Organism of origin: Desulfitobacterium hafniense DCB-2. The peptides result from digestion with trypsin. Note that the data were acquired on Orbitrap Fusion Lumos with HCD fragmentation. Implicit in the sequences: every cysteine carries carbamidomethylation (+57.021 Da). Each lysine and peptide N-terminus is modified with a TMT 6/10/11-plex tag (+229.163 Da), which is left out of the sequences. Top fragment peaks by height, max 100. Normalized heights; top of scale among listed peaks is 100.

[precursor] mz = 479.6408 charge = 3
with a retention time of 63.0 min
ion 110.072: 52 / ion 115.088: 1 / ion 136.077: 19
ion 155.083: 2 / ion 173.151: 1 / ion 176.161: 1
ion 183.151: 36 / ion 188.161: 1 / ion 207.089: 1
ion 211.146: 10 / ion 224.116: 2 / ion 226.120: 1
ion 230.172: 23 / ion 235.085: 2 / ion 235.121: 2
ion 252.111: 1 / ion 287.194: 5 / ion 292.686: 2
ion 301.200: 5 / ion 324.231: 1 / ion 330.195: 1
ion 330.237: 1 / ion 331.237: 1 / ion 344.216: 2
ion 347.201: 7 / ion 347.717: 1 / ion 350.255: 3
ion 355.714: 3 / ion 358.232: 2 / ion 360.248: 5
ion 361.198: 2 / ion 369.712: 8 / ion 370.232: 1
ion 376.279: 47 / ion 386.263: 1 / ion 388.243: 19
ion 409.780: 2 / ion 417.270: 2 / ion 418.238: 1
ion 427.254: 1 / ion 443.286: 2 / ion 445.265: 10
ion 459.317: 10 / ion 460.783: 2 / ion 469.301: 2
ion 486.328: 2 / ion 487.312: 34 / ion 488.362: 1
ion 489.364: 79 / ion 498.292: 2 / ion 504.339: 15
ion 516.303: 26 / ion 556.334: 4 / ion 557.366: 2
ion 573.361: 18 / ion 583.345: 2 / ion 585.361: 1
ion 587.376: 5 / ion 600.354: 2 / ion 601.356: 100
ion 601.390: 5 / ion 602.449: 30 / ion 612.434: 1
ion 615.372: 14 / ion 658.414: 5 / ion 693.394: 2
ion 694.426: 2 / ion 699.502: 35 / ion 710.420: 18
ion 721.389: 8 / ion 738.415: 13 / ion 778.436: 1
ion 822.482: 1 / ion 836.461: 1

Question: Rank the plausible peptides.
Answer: GTVNHPILK
Probability: 99%

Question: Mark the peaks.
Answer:
immonium H: 110.072
int PI-CO: 183.151
int PI: 211.146
int NH-CO: 224.116
cleaved tag: 230.172
int HP: 235.121
int NH: 252.111
b1: 287.194
int PIL: 324.231
y4++: 350.255
a2: 360.248
b5-NH3++: 361.198
b5++: 369.712
b2-H2O: 370.232
y1: 376.279
b2: 388.243
b6++: 418.238
a3: 459.317
b3-H2O: 469.301
b3: 487.312
y2: 489.364
a4: 573.361
b4-H2O: 583.345
b4: 601.356
y3: 602.449
y4: 699.502
a5: 710.420
b5-NH3: 721.389
b5: 738.415

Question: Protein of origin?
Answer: Nitrogen regulatory protein P-II (Dhaf_1144, B8G0Y8), residues 44 to 52.

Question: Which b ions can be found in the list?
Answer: b1, b2, b3, b4, b5 and b6.

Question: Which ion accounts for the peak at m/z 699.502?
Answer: Peak at m/z 699.502, assigned y4: the last 4 residues (PILK), charge 1+.